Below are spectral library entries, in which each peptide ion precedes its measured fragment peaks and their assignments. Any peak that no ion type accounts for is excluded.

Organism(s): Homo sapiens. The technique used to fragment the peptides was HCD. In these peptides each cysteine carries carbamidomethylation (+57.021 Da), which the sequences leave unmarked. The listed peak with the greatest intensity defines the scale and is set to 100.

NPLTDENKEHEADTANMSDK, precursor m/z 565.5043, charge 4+
(129.10 20.26%) y1-H2O
(130.09 9.95%) y1-NH3
(147.11 19.09%) y1
(183.15 17.67%) int(PL-CO)
(184.11 7.57%) a2
(195.08 8.57%) b2-NH3
(211.15 8.40%) int(PL)
(212.10 8.02%) b2
(217.08 7.50%) int(TD)
(262.14 17.41%) y2
(297.63 7.74%) y5^2+
(308.16 9.07%) b3-NH3
(325.19 10.58%) b3
(349.17 66.77%) y3
(480.21 45.68%) y4
(524.23 9.54%) b5-NH3
(577.23 29.60%) y5-NH3
(594.26 100.00%) y5
(645.61 13.36%) y17^3+
(648.27 7.57%) y6-NH3
(665.29 24.32%) y6
(681.30 9.58%) b12-NH3^2+
(683.30 7.43%) y18^3+
(715.65 8.40%) y19^3+
(747.33 9.79%) b13^2+
(766.34 13.70%) y7
(789.35 10.22%) b14-NH3^2+
(881.37 21.16%) y8
(917.38 7.52%) y16^2+
(952.41 7.78%) y9
(967.90 7.68%) y17^2+
Probability correct: 99%